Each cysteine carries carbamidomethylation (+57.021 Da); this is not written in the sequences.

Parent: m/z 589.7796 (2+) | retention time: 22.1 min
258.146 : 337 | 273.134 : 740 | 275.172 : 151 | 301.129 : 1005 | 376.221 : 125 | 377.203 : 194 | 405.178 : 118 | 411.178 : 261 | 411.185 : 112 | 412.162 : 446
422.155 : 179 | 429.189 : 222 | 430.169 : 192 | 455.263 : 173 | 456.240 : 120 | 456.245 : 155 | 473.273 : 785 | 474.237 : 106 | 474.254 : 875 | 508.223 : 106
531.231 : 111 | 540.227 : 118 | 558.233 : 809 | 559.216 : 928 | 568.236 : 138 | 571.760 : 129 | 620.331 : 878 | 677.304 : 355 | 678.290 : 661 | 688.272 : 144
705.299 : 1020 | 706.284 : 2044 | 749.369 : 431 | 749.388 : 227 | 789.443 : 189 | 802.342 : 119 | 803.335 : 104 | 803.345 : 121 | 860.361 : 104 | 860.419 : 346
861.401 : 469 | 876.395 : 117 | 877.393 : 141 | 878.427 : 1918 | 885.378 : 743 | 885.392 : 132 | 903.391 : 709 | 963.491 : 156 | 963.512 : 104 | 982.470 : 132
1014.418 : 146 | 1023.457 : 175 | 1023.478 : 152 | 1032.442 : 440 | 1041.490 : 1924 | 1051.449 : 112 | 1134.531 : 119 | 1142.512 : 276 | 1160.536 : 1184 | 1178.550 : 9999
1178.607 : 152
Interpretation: HYEEFPTQK
Certainty: high, 99%
Other possibilities: none close
Chemical formula: C54H75N13O17; Mass error: +3.6 ppm; Share of listed intensity explained: 68%; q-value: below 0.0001; Protein's organism: Chryseobacterium nematophagum; Neutral mass: 1177.545 Da
Peak labels: {"y2-NH3": 258.146, "a2": 273.134, "y2": 275.172, "b2": 301.129, "y3": 376.221, "b3-H2O": 412.162, "YEE internal": 422.155, "b3": 430.169, "y4-H2O": 455.263, "y4-NH3": 456.245, "y4": 473.273, "FPTQ internal": 474.237, "b4": 559.216, "a5": 678.290, "b5-H2O": 688.272, "b5": 706.284, "y6": 749.388, "b6": 803.335, "y7-H2O": 860.419, "y7-NH3": 861.401, "y7": 878.427, "y8-H2O": 1023.478, "b8": 1032.442, "y8": 1041.490, "precursor": 1178.550}

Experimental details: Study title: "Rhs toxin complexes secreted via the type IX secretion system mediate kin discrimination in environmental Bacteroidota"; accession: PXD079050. Species of origin: Chryseobacterium nematophagum. Sample details: material: culture supernatant (secreted proteins); genotype: wild type; time: overnight culture; extract: TCA precipitation. Proteins were digested with trypsin. Instrument for these spectra: timsTOF HT.